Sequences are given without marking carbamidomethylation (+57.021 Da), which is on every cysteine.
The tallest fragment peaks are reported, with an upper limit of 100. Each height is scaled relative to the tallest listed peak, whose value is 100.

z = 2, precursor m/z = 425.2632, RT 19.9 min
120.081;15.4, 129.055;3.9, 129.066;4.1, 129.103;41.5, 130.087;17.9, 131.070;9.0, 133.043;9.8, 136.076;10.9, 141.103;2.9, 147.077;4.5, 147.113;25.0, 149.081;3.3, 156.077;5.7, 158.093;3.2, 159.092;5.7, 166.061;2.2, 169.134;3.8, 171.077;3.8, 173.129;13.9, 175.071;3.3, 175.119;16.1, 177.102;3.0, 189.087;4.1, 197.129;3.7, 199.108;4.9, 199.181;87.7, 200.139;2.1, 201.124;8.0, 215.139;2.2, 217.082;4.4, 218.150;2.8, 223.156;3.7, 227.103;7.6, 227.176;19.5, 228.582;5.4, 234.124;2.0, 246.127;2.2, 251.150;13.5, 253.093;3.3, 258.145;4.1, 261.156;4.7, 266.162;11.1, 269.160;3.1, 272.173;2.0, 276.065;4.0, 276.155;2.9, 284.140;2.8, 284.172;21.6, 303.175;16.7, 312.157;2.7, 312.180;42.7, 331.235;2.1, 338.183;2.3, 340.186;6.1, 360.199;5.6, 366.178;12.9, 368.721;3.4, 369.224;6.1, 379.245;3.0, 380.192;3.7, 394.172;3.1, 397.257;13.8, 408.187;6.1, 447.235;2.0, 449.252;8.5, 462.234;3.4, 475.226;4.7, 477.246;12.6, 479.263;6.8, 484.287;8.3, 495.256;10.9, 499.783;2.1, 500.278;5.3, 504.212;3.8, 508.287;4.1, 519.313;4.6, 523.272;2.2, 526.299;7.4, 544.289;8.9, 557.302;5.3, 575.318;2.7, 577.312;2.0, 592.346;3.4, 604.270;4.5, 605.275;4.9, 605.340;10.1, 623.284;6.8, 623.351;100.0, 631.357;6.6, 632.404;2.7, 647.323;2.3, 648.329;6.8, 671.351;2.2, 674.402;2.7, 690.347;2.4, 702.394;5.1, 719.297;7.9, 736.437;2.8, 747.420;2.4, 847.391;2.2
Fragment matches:
y1 +K: 147.11
y2 +H: 284.17
y3 +L: 397.26
y4 +E: 526.30
y5 +P: 623.35
y5++: 312.18
y6 +L: 736.44
y6++: 368.72
b2 +LL: 227.18
y1-H2O: 129.10
y1-NH3: 130.09
y2-H2O: 266.16
y3-H2O: 379.25
y4-H2O: 508.29
y5-H2O: 605.34
y5-H2O++: 303.18
a2: 199.18
internal PE-CO: 199.11
internal LH-CO: 223.16
internal PE: 227.10
internal LH: 251.15
internal LPE: 340.19
internal ELH: 380.19
internal PELH: 477.25
Peptide: LLPELHK
Confidence in the match: 0.99
Monoisotopic mass: 848.5120 Da
Mass error: -0.2 ppm
Bonds covered: 6 of 6
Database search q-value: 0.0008
From protein: Long-chain fatty acid transport protein 4 (SLC27A4, Q6P1M0)
Location: 584-590
Measured neutral mass: 848.512 Da
Order taken from the database: none

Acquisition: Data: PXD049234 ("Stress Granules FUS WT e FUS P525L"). Derived from Homo sapiens. The study characterises the protein content of stress granules in a neural human cell model carrying wild-type FUS or the ALS-linked FUS P525L mutant. Stress granules induced by arsenite were immunoprecipitated through GFP-tagged G3BP1, with beads-only controls, in triplicate. Sample details: material: stress granule immunoprecipitate; genotype: FUS wild type; treatment: anti-GFP pull-down (GFP-G3BP1); stress: sodium arsenite 0.5 mM. The enzyme used for digestion was trypsin. Instrument used: Orbitrap Exploris 480. Fragmentation used: HCD.